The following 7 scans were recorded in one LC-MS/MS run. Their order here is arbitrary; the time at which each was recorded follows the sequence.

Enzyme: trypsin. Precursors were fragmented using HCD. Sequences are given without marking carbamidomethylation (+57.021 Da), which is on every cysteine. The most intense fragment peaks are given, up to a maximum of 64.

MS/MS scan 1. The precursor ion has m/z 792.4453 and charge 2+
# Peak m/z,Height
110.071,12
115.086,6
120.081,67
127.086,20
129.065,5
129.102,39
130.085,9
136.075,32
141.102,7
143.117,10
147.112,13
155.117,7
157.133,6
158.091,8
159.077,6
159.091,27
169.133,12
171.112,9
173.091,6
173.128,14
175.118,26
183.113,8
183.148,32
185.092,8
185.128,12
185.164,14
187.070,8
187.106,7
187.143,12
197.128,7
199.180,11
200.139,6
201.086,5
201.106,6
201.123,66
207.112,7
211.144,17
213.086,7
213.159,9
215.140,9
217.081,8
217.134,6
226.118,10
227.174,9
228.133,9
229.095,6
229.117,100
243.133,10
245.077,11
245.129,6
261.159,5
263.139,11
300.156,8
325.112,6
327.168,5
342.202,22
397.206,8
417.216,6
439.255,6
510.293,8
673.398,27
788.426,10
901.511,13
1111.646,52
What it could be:
  DILMPIIDAVLTGGR - 0.99
Peak assignments:
  175.118 y1+
  673.398 y7+
  788.426 y8+
  901.511 y9+
  1111.646 y11+
  229.117 b2+
  342.202 b3+
  158.091 y1-NH3+
  201.123 a2+
  300.156 int IDA
  439.255 int PIID
  510.293 int PIIDA
RT: 76.2 min

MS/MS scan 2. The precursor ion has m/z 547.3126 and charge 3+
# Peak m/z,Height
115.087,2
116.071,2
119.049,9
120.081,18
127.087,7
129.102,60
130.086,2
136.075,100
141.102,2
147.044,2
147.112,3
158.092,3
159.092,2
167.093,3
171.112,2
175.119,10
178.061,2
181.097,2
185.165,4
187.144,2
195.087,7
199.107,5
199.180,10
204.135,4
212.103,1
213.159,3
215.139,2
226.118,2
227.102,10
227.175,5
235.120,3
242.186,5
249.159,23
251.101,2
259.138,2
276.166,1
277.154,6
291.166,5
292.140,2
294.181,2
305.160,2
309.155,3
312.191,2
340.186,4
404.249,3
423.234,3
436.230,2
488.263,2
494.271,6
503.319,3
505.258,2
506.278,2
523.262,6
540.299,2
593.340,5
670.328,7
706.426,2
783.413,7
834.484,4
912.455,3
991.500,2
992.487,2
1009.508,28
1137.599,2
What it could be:
  YLLLKPEIFSNFR - 0.99
Peak assignments:
  175.119 y1+
  436.230 y3+
  523.262 y4+
  670.328 y5+
  783.413 y6+
  912.455 y7+
  1009.508 y8+
  505.258 y8++
  1137.599 y9+
  277.154 b2+
  503.319 b4+
  158.092 y1-NH3+
  305.160 y2-NH3+
  991.500 y8-H2O+
  992.487 y8-NH3+
  249.159 a2+
  199.107 int PE-CO
  199.180 int LL-CO
  227.102 int PE
  227.175 int LL
  242.186 int LK
  340.186 int PEI
  120.081 immonium F
  136.075 immonium Y
RT: 59.9 min

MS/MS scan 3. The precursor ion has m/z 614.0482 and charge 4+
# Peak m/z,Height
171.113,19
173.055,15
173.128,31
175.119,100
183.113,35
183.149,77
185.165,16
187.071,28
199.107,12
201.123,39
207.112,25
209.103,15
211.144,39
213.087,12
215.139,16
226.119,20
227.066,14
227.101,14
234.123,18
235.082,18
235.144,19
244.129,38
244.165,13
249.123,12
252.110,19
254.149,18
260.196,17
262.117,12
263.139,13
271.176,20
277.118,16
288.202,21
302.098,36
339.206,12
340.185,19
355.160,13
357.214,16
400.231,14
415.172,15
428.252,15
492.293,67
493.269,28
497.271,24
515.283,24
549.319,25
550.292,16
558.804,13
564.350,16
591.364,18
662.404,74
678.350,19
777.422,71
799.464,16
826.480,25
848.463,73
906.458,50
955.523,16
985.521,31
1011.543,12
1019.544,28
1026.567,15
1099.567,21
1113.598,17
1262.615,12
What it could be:
  KDIASFEDGEVYNHADAVGFIR - 0.99
Peak assignments:
  175.119 y1+
  288.202 y2+
  492.293 y4+
  591.364 y5+
  662.404 y6+
  777.422 y7+
  848.463 y8+
  985.521 y9+
  493.269 y9++
  1099.567 y10+
  550.292 y10++
  1262.615 y11+
  244.129 b2+
  357.214 b3+
  428.252 b4+
  515.283 b5+
  271.176 y2-NH3+
  226.119 b2-H2O+
  227.101 b2-NH3+
  339.206 b3-H2O+
  340.185 b3-NH3+
  497.271 b5-H2O+
  171.113 int AV
  173.055 int DG
  187.071 int GE
  209.103 int HA
  235.144 int VY-CO
  249.123 int FE-CO
  252.110 int NH
  263.139 int VY
  277.118 int FE
  302.098 int EDG
  415.172 int YNH
RT: 47.2 min

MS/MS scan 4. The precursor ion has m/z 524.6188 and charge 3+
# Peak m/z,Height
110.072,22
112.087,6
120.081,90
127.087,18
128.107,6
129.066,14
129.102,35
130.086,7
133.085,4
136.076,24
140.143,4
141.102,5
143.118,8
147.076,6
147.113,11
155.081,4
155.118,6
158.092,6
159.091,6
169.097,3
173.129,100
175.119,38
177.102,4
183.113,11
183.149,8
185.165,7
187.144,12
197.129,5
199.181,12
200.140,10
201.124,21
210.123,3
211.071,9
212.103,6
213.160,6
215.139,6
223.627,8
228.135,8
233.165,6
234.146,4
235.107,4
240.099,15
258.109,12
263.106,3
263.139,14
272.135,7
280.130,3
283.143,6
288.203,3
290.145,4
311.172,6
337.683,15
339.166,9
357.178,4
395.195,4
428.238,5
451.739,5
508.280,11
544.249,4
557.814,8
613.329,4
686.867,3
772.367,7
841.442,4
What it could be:
  SLEQVLIDIDRDR - 0.99
Peak assignments:
  175.119 y1+
  290.145 y2+
  223.627 y3++
  337.683 y5++
  395.195 y6++
  451.739 y7++
  508.280 y8++
  557.814 y9++
  201.124 b2+
  158.092 y1-NH3+
  272.135 y2-H2O+
  428.238 y3-H2O+
  544.249 y4-NH3+
  613.329 y10-NH3++
  183.113 b2-H2O+
  173.129 a2+
  339.166 int EQV-H2O
  357.178 int EQV
  112.087 immonium R-NH3
RT: 55.9 min

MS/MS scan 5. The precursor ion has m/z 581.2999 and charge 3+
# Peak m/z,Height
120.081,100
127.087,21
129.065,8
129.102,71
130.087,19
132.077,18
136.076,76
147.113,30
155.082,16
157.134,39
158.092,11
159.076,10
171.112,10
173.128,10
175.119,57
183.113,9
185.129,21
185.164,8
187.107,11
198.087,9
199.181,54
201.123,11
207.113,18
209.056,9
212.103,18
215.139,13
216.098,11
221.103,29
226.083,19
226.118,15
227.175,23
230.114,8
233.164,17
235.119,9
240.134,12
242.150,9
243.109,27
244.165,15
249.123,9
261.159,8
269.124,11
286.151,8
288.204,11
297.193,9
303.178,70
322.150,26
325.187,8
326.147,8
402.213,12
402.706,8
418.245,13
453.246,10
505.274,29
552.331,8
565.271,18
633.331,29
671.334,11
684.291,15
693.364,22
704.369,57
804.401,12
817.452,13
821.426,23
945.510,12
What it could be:
  NQTEPGGLGAIAQSAATR - 0.99
Peak assignments:
  175.119 y1+
  418.245 y4+
  505.274 y5+
  633.331 y6+
  704.369 y7+
  817.452 y8+
  945.510 y10+
  243.109 b2+
  684.291 b7+
  158.092 y1-NH3+
  226.083 b2-NH3+
  326.147 b3-H2O+
  212.103 int PGG
  230.114 int SAA
  242.150 int LGA
  325.187 int PGGL
  453.246 int PGGLGA
RT: 33.3 min

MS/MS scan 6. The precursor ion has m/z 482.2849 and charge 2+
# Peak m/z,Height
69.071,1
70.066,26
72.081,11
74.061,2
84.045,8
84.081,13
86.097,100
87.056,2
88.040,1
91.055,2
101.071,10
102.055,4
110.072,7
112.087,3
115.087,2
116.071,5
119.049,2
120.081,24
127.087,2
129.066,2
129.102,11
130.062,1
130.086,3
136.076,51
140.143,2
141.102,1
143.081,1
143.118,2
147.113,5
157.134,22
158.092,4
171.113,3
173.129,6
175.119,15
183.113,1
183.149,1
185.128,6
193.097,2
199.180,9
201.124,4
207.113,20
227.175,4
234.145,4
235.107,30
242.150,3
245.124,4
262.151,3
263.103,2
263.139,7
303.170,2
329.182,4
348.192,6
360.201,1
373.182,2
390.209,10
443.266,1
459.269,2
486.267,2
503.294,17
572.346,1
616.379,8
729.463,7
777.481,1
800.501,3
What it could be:
  YALILGASR - 0.99
Peak assignments:
  175.119 y1+
  262.151 y2+
  390.209 y4+
  503.294 y5+
  616.379 y6+
  729.463 y7+
  800.501 y8+
  235.107 b2+
  348.192 b3+
  158.092 y1-NH3+
  245.124 y2-NH3+
  373.182 y4-NH3+
  486.267 y5-NH3+
  443.266 b4-H2O+
  207.113 a2+
  101.071 int GA-CO
  129.066 int GA
  143.118 int LG-CO
  157.134 int AL-CO
  171.113 int LG
  185.128 int AL
  199.180 int LI-CO
  227.175 int LI
  242.150 int LGA
  329.182 int LGAS
  86.097 immonium L/I
  112.087 immonium R-NH3
  136.076 immonium Y
RT: 33.1 min

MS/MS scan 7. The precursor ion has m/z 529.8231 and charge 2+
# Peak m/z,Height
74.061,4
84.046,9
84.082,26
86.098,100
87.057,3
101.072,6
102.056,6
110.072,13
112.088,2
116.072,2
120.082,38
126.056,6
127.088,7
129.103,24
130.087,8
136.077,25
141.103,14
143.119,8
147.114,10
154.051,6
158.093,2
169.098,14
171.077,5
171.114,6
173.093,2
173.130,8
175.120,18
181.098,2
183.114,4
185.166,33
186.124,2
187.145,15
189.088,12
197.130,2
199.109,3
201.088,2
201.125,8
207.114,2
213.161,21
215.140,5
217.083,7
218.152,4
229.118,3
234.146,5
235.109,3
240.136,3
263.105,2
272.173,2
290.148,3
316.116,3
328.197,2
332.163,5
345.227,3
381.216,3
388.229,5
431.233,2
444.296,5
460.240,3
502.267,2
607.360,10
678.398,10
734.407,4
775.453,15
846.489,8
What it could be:
  LVAPAYVAVR - 0.99
Peak assignments:
  175.120 y1+
  345.227 y3+
  444.296 y4+
  607.360 y5+
  678.398 y6+
  775.453 y7+
  388.229 y7++
  846.489 y8+
  213.161 b2+
  158.093 y1-NH3+
  328.197 y3-NH3+
  185.166 a2+
  141.103 int AP-CO
  143.119 int VA-CO
  169.098 int AP
  171.114 int VA
  207.114 int AY-CO
  235.109 int AY
  240.136 int APA
  332.163 int PAY
  431.233 int PAYV
  502.267 int PAYVA
  86.098 immonium L/I
  112.088 immonium R-NH3
  136.077 immonium Y
RT: 29.7 min